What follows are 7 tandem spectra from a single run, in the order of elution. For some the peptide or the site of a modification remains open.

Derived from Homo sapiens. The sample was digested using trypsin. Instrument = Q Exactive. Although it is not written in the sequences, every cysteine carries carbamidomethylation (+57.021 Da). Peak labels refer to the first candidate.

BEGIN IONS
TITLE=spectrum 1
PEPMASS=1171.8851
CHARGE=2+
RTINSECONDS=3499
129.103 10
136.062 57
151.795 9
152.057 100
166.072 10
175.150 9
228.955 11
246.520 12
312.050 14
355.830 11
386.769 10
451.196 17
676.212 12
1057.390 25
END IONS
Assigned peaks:
  129.103 y1-H2O
  451.196 y4
  676.212 b5
  1057.390 y10
Peptide: (ac)-M(ox)DPNCSCS(ph)PVGSCACAGSCK (50%) / (ac)-M(ox)DPNCS(ph)CSPVGSCACAGSCK (5%) / something else (45%)
Same sequence; the site is what is uncertain.

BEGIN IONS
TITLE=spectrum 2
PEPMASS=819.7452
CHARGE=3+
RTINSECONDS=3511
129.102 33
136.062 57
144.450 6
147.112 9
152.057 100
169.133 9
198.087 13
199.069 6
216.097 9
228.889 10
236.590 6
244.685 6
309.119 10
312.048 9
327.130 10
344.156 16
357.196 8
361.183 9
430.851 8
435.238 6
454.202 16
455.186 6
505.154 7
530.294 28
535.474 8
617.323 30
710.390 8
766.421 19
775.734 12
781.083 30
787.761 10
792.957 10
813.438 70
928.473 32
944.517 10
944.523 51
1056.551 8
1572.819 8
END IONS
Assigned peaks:
  129.102 y1-H2O
  147.112 y1
  198.087 b2-H2O
  199.069 b2-NH3
  216.097 b2
  327.130 b3-NH3
  344.156 b3
  357.196 internal-PMK
  454.202 b4-H2O
  455.186 b4-NH3
  530.294 y5
  617.323 y6
  766.421 y15-H3PO4²⁺
  813.438 y8
  928.473 y9
  944.523 y18-H3PO4²⁺
  1056.551 y10
Peptide: QSQQPMKPIS(ph)PVKDPVSPASQK (90%)
PTMs: phosphorylation on S10
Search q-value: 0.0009

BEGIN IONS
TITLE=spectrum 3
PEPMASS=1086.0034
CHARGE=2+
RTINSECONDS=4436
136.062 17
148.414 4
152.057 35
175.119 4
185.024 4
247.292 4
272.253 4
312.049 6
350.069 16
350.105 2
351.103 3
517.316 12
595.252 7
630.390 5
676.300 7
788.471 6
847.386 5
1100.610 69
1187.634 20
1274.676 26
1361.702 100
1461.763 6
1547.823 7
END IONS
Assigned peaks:
  175.119 y1
  517.316 y4
  630.390 y5
  788.471 y7
  1100.610 y10
  1187.634 y11
  1274.676 y12
  1361.702 y13
  1547.823 y15
Peptide: TGSS(ph)PNSVSSSPTNSAITQLR (65%) / TGS(ph)SPNSVSSSPTNSAITQLR (15%) / T(ph)GSSPNSVSSSPTNSAITQLR (5%)
Same sequence; the site is what is uncertain.

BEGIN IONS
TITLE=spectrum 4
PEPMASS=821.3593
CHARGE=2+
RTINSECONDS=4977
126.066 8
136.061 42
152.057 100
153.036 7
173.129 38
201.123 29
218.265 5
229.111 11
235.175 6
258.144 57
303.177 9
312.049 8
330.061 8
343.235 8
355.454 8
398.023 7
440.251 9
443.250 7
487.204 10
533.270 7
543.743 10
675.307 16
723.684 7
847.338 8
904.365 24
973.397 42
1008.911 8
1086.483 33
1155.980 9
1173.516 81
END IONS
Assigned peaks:
  173.129 a2
  201.123 b2
  258.144 b3
  303.177 y3
  440.251 b5-H2O
  487.204 y10-H3PO4²⁺
  543.743 y11-H3PO4²⁺
  675.307 y6
  904.365 y9
  973.397 y10-H3PO4
  1086.483 y11-H3PO4
  1173.516 y12-H3PO4
Peptide: SLGLSLS(ph)GGDQEDAGR (99%)
PTMs: phosphorylation on S7

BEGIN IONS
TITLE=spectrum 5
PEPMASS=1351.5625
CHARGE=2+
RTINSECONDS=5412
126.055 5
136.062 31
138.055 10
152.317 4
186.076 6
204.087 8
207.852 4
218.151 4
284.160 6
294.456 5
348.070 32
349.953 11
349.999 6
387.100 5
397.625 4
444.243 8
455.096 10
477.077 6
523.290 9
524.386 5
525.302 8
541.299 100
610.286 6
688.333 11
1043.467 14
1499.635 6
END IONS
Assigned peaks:
  218.151 y2
  284.160 b3-H3PO4
  444.243 y4
  523.290 y5-H2O
  525.302 b6-H3PO4
  541.299 y5
  688.333 y6
  1043.467 y9
Peptide: TLS(ph)VAAAFNEDEDSEPEEM(ox)PPEAK (45%) / TLSVAAAFNEDEDS(ph)EPEEM(ox)PPEAK (25%) / T(ph)LSVAAAFNEDEDSEPEEM(ox)PPEAK (20%)
Same sequence; the site is what is uncertain.

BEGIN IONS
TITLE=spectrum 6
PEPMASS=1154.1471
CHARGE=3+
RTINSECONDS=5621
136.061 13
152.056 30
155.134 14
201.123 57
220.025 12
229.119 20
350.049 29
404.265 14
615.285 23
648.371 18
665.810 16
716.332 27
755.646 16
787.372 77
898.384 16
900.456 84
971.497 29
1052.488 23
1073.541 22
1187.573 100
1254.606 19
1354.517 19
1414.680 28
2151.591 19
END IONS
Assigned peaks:
  201.123 a2
  229.119 b2
  615.285 y5
  716.332 y6
  787.372 y7
  900.456 y8
  971.497 y9
  1052.488 b11-H3PO4
  1187.573 y11
  1254.606 y23-H3PO4²⁺
  1414.680 y13
Peptide: DISEGGES(ph)PVVQS(ph)DEEEVQVDTALATSHTDR (60%) / DIS(ph)EGGESPVVQS(ph)DEEEVQVDTALATSHTDR (20%) / DIS(ph)EGGES(ph)PVVQSDEEEVQVDTALATSHTDR (10%)
Same sequence; the site is what is uncertain.

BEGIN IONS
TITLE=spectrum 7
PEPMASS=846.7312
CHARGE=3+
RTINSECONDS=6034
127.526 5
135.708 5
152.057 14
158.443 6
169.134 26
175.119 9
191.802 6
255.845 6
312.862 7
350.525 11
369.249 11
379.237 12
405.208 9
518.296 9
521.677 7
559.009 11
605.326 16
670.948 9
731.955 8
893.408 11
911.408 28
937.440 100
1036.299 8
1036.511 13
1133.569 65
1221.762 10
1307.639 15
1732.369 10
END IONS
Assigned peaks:
  175.119 y1
  379.237 b4-H3PO4
  405.208 y3
  518.296 y4
  605.326 y5
  937.440 y8
  1036.511 y9
  1133.569 y10
  1307.639 b13-H3PO4
Peptide: LPS(ph)VPTVDSVSQDPVSNMSITER (35%) / LPSVPTVDSVS(ph)QDPVSNMSITER (25%) / LPSVPTVDS(ph)VSQDPVSNMSITER (20%) / LPSVPT(ph)VDSVSQDPVSNMSITER (10%)
Same sequence; the site is what is uncertain.